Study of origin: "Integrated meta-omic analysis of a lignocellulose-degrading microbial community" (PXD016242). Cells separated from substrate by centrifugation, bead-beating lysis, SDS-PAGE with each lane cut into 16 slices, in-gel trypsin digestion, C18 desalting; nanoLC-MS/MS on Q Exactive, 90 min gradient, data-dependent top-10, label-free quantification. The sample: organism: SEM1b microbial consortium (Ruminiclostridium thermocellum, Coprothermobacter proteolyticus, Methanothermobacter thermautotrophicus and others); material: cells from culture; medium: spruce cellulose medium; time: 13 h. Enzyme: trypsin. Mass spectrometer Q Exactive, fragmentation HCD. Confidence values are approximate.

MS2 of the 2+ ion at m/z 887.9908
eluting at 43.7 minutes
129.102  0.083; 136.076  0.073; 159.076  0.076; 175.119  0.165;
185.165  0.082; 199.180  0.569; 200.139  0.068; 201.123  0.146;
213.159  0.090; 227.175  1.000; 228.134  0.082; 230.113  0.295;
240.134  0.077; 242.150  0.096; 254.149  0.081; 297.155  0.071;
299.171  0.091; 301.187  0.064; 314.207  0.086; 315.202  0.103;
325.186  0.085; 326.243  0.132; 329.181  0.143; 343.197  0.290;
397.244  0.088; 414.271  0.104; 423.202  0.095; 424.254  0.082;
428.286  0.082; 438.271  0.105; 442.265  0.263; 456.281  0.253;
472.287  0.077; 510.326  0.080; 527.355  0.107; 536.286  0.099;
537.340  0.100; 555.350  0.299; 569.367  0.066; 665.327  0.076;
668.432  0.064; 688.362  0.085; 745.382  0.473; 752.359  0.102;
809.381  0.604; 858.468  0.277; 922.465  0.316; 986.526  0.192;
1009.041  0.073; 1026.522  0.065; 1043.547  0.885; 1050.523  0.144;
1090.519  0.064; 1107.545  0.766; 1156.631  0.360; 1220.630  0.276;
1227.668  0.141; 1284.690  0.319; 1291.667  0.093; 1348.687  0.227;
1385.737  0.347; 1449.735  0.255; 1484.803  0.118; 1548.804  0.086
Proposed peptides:
1. ILVTGALGQIGSELTM(ox)R (confident, 99%)
PTMs: oxidation on M16
Calculated monoisotopic mass: 1773.9659 Da
Error: +0.7 ppm
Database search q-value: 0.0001
Source protein: Nucleoside-diphosphate-sugar epimerase (SAMN05660923_00475, A0A1H2SM35)
Organism: Tepidimicrobium xylanilyticum
Residues whose order the peaks leave open: T15-M16
Peak identities:
  175.119 y1
  423.202 y3
  536.286 y4
  665.327 y5
  752.359 y6
  809.381 y7
  922.465 y8
  1050.523 y9
  1107.545 y10
  1220.630 y11
  1291.667 y12
  1348.687 y13
  1449.735 y14
  1548.804 y15
  227.175 b2
  326.243 b3
  555.350 b6
  668.432 b7
  472.287 y4-CH4SO
  688.362 y6-CH4SO
  745.382 y7-CH4SO
  858.468 y8-CH4SO
  986.526 y9-CH4SO
  1043.547 y10-CH4SO
  1090.519 y10-NH3
  1156.631 y11-CH4SO
  1227.668 y12-CH4SO
  1284.690 y13-CH4SO
  1385.737 y14-CH4SO
  1484.803 y15-CH4SO
  537.340 b6-H2O
  199.180 a2
  527.355 a6
  159.076 int(TG)
  185.165 int(LV-CO)
  201.123 int(VT)
  213.159 int(LV)
  230.113 int(TGA)
  242.150 int(QI)
  299.171 int(LGQ)
  314.207 int(LVT)
  329.181 int(VTGA)
  343.197 int(TGAL)